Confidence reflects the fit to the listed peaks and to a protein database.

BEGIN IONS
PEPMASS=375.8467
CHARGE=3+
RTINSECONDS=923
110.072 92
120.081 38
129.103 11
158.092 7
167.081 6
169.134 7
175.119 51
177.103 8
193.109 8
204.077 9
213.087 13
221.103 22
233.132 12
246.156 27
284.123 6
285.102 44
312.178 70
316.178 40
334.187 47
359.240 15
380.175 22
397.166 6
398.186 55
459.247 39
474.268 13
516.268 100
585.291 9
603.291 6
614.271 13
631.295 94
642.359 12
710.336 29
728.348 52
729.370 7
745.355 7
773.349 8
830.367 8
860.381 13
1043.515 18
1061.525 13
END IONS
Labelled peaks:
- H immonium, 110.072
- F immonium, 120.081
- y1-17, 158.092
- y1, 175.119
- internal PN[Deamidated], 213.087
- b2-64, 221.103
- b2, 285.102
- y2, 312.178
- b3-64, 334.187
- b3-18, 380.175
- b3, 398.186
- y3, 459.247
- y4, 516.268
- b6-64, 603.291
- y5-17, 614.271
- y5, 631.295
- y6, 728.348
Sequences that fit:
1. HM[Oxidation]LPN[Deamidated]GFHR: strong
Mods: oxidation on M2 and deamidation on N5
Precursor error: -0.2 ppm
Explained intensity: 72%
Backbone bonds with an ion: 7 of 8
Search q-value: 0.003
Species: Acanthamoeba castellanii
Neutral mass: 1124.518 Da
Order not fixed by the main ion series: H1-M2

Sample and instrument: Species of origin: Acanthamoeba castellanii str. Neff. Proteomic identification of cyst wall proteins of Acanthamoeba castellanii from purified mature cyst walls. Biological replicates were digested in solution or in gel with trypsin or chymotrypsin and analysed by LC-MS/MS to identify lectin families. Recorded for this sample: strain: Neff; material: purified mature cyst walls. Digested with trypsin.